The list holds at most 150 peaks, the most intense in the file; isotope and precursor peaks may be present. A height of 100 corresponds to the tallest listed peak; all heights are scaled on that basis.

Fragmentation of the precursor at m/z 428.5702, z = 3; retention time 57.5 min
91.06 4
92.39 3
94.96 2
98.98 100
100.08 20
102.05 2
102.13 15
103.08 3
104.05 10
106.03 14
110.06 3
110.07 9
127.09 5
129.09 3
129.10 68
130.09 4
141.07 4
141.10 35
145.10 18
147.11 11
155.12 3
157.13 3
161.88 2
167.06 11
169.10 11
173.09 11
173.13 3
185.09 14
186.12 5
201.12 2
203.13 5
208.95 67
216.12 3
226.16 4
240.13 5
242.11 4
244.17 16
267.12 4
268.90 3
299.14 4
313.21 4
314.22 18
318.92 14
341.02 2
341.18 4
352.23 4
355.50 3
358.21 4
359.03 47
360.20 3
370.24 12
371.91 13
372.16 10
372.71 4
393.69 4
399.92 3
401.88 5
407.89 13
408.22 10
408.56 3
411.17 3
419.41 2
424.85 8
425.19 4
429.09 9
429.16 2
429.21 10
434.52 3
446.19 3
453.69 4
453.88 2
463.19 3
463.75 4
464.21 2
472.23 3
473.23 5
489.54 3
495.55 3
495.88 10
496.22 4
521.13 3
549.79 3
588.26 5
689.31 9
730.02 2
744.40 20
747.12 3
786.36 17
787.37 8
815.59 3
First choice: [Carbamidomethyl]-KAIKPTDDNPK
Reliability: very low, 25%
Alternatives: K[Carbamidomethyl]AIKPTDDNPK [very low, 15%]
Peak labels, assuming the first: y1-H2O+ 129.10, y1-NH3+ 130.09, y1+ 147.11, b1+ 186.12, y2-H2O+ 226.16, b2-NH3+ 240.13, y2+ 244.17, y3-NH3+ 341.18, b3-H2O+ 352.23, y3+ 358.21, b3+ 370.24, y7++ 393.69, b8++ 463.75, y4+ 473.23, y10++ 549.79, y5+ 588.26, y6+ 689.31, y7+ 786.36, y7+ M+1 787.37

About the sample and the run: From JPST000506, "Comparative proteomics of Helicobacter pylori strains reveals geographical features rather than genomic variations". The sample: organism: Helicobacter pylori. Proteolytic enzyme: trypsin.